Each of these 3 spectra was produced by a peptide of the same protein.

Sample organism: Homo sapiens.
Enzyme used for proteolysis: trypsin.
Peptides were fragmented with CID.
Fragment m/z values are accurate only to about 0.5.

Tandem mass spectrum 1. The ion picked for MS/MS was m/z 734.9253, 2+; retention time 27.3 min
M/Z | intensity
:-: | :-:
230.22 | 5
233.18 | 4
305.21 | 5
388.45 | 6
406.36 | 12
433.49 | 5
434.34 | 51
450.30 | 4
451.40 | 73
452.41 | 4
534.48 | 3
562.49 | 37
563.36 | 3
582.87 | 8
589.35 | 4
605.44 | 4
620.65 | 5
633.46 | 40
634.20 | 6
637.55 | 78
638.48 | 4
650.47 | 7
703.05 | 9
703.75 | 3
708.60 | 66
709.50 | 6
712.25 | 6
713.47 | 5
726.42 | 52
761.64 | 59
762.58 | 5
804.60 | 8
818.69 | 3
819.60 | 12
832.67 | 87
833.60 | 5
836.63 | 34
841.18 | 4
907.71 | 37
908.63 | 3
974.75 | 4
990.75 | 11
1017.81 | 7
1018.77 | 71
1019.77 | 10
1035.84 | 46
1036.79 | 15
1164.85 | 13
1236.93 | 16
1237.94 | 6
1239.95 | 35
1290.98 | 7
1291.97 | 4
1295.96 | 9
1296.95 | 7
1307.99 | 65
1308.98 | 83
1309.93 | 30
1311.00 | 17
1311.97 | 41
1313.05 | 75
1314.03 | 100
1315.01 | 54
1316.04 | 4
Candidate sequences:
1. (+304.21)-EQAQAWK(+304.21) - firm
Fragment annotation:
406.36 → a1+
433.49 → y1-H2O+
434.34 → b1+
451.40 → y1+
452.41 → y1+ isotope
534.48 → a2+
562.49 → b2+
563.36 → b2+ isotope
605.44 → a3+
620.65 → y2-NH3+
633.46 → b3+
637.55 → y2+
638.48 → y2+ isotope
708.60 → y3+
709.50 → y3+ isotope
726.42 → parent-H2O++
761.64 → b4+
762.58 → b4+ isotope
804.60 → a5+
818.69 → y4-H2O+
819.60 → y4-NH3+
832.67 → b5+
833.60 → b5+ isotope
836.63 → y4+
907.71 → y5+
908.63 → y5+ isotope
990.75 → a6+
1017.81 → y6-H2O+
1018.77 → b6+
1019.77 → b6+ isotope
1035.84 → y6+
1036.79 → y6+ isotope

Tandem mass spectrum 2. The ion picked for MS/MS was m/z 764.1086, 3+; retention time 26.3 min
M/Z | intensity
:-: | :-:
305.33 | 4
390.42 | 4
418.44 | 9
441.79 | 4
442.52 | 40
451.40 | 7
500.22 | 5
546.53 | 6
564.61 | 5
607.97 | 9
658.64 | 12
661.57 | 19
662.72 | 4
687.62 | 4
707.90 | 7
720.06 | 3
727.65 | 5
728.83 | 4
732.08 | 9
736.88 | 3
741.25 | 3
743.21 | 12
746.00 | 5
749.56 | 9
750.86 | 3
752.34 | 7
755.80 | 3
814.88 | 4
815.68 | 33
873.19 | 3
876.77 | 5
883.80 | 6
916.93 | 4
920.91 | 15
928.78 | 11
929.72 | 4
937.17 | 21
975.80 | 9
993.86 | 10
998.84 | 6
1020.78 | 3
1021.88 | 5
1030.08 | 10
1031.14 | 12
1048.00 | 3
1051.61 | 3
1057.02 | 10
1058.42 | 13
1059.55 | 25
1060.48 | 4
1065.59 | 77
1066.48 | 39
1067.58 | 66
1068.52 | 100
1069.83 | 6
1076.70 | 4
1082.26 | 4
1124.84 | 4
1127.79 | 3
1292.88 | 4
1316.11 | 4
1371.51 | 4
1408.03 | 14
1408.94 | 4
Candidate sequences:
1. (+304.21)-IQDTNVTSEDK(+304.21)K(+304.21) - firm
Fragment annotation:
390.42 → a1+
418.44 → b1+
442.52 → y2++
451.40 → y1+
500.22 → y3++
546.53 → b2+
564.61 → y4++
607.97 → y5++
658.64 → y6++
661.57 → b3+
662.72 → b3+ isotope
815.68 → y9++
873.19 → y10++
876.77 → b5+
883.80 → y2+
920.91 → b11++
937.17 → y11++
975.80 → b6+
998.84 → y3+
1076.70 → b7+
1127.79 → y4+
1292.88 → b9+
1316.11 → y6+
1408.03 → b10+
1408.94 → b10+ isotope

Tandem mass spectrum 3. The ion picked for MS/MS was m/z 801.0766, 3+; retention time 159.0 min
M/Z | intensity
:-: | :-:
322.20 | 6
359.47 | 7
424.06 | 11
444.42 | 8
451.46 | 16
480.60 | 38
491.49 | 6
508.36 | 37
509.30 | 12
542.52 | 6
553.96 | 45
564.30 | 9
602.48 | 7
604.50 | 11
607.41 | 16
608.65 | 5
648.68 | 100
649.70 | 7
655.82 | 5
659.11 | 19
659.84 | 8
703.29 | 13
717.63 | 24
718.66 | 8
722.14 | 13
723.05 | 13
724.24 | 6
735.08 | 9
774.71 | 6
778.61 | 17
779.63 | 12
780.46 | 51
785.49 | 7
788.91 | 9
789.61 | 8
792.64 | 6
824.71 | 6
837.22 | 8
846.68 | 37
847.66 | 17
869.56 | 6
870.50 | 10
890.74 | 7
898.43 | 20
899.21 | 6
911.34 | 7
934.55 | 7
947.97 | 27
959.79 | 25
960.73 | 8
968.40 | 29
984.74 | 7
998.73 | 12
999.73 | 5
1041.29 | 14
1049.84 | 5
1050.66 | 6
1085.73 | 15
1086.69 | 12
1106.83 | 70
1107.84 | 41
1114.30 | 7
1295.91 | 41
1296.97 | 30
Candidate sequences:
1. (+304.21)-ADLLELM(+15.99)PLSEDFVWM(+15.99)R - firm
Fragment annotation:
322.20 → y2+
424.06 → b5++
480.60 → b6++
491.49 → b2+
508.36 → y3+
509.30 → y3+ isotope
553.96 → b7++
602.48 → b8++
604.50 → b3+
607.41 → y4+
648.68 → y10++
659.11 → b9++
717.63 → b4+
718.66 → b4+ isotope
722.14 → y11++
778.61 → y12++
824.71 → b12++
846.68 → b5+
847.66 → b5+ isotope
869.56 → y6+
890.74 → y14-H2O++
898.43 → b13++
947.97 → b14++
959.79 → b6+
960.73 → b6+ isotope
998.73 → y7+
999.73 → y7+ isotope
1085.73 → y8+
1086.69 → y8+ isotope
1106.83 → b7+
1107.84 → b7+ isotope
1114.30 → b16++
1295.91 → y10+
1296.97 → y10+ isotope

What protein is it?
HAUS augmin-like complex subunit 4 (HAUS4, Q9H6D7).

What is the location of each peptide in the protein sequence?
EQAQAWK (63-69), IQDTNVTSEDKK (99-110), ADLLELMPLSEDFVWMR (145-161).

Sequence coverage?
That is 36 of 363 residues, so 10%.